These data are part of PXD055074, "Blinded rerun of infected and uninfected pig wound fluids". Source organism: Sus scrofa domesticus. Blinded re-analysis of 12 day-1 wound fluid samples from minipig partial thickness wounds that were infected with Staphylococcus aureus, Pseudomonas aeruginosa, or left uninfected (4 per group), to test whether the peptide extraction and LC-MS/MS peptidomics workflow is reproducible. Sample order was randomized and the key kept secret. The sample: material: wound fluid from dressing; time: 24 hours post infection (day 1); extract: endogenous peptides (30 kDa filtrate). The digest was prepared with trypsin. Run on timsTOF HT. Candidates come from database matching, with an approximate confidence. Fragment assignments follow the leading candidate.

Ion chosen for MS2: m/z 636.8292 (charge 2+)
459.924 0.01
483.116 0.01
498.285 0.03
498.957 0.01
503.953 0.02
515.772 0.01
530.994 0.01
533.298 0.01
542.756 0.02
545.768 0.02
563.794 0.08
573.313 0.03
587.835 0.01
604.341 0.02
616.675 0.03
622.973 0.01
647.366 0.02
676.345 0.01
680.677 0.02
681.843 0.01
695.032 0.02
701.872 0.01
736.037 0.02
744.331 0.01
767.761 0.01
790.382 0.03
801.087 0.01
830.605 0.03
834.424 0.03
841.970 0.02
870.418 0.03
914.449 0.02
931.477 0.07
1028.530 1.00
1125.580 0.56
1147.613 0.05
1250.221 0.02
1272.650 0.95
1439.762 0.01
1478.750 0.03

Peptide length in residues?
The peptide is 11 residues long.

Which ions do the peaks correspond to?
mz,ion
573.31,y5
834.42,y7 +NF
931.48,y8 +P
1028.53,y9 +P
1125.58,y10 +P
914.45,y8-17
1272.65,precursor

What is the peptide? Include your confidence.
FPPPNFPGPRF
Confidence: almost certain